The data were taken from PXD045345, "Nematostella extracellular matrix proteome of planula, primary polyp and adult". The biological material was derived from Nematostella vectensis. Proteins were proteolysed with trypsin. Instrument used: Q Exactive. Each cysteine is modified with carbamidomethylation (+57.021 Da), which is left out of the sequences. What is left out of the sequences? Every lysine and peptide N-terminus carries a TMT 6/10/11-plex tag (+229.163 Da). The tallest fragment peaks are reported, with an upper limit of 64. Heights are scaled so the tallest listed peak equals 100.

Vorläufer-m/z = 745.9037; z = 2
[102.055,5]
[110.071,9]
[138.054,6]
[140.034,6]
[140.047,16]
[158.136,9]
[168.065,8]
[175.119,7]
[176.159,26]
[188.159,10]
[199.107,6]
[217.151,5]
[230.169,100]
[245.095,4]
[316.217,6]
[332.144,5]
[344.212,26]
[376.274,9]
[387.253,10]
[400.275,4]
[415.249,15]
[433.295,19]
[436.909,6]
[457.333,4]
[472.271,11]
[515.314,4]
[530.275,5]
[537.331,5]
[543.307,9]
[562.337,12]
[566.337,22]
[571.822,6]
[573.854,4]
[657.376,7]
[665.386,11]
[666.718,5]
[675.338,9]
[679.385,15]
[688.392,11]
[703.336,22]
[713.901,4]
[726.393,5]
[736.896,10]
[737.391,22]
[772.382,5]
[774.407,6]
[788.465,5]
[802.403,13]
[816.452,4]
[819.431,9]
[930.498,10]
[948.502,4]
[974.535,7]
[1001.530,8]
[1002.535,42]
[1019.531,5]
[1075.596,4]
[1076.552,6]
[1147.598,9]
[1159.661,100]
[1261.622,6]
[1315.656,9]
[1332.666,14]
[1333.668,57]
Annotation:
y3 +PTD: 332.144
y5 +VK: 788.465
y6 +C: 948.502
y7 +A: 1019.531
y8 +G: 1076.552
y9 +A: 1147.598
b1 +N: 344.212
b2 +A: 415.249
b3 +G: 472.271
b4 +A: 543.307
b5 +C: 703.336
b6 +V: 802.403
b7 +K: 1159.661
b9(2+) +PT: 679.385
y6-18: 930.498
y7-18: 1001.530
y8-17(2+): 530.275
b7-17(2+): 571.822
a1: 316.217
a2: 387.253
a4: 515.314
a5: 675.338
a6: 774.407
p-18(2+): 736.896
p-17(2+): 737.391
whole tag: 230.169
Best match: NAGACVKPTD
Chance of being right: 99%
Mods: only the fixed ones
Share of listed intensity explained: 52%
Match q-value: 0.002
Source protein: Kazal-like domain-containing protein (NEMVEDRAFT_v1g215469, A7SPL6)
Taxon: Nematostella vectensis
Neutral mass: 1489.793 Da